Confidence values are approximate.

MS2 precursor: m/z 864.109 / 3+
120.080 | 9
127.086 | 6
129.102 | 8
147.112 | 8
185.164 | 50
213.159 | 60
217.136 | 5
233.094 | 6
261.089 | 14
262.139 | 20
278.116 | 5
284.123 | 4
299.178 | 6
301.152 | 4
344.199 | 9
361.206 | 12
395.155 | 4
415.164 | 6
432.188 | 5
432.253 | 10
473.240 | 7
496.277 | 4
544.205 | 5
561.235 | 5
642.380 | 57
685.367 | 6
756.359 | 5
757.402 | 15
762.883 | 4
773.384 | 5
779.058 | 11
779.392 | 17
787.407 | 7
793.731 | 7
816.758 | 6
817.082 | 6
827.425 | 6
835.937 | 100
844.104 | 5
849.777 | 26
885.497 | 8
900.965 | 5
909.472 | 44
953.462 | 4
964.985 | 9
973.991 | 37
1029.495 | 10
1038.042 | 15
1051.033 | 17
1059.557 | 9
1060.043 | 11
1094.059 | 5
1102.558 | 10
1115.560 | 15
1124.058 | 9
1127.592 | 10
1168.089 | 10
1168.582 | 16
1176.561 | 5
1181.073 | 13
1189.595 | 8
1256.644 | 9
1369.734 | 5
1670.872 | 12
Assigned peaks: 120.080 Imm-F | 129.102 y1-H2O | 147.112 y1 | 185.164 a2 | 213.159 b2 | 233.094 int ME-CO | 261.089 int ME | 262.139 y2 | 301.152 int EK[Carbamyl] | 344.199 b3 | 361.206 y3 | 432.188 int MEK[Carbamyl] | 473.240 b4 | 496.277 int PLAVD | 561.235 int MEK[Carbamyl]E | 642.380 y6 | 685.367 y12 2+ | 756.359 b6-NH3 | 757.402 y7 | 773.384 b6 | 787.407 y14 2+ | 827.425 y15-NH3 2+ | 835.937 y15 2+ | 885.497 y8 | 900.965 y16-NH3 2+ | 909.472 y16 2+ | 964.985 y17-H2O 2+ | 973.991 y17 2+ | 1051.033 y18-NH3 2+ | 1115.560 b19 2+ | 1124.058 y19 2+ | 1127.592 y10 | 1181.073 y20-NH3 2+ | 1189.595 y20 2+ | 1256.644 y11 | 1369.734 y12 | 1670.872 y15
ID: VLMEK[Carbamyl]EFPGFLENQKDPLAVDK
Reliability: 90%
Lower-ranked matches: none
Explained intensity: 73%
Bonds covered: 16 of 21
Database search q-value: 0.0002
Neutral mass: 2589.305 Da

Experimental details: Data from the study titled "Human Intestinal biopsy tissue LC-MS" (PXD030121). Organism: Homo sapiens. Recorded for this sample: material: colon biopsy tissue; clinical group: severe ulcerative colitis; treatment: none (no infliximab history). Protein digestion was performed with trypsin. MS2 spectra: HCD, acquired on Orbitrap Exploris 480.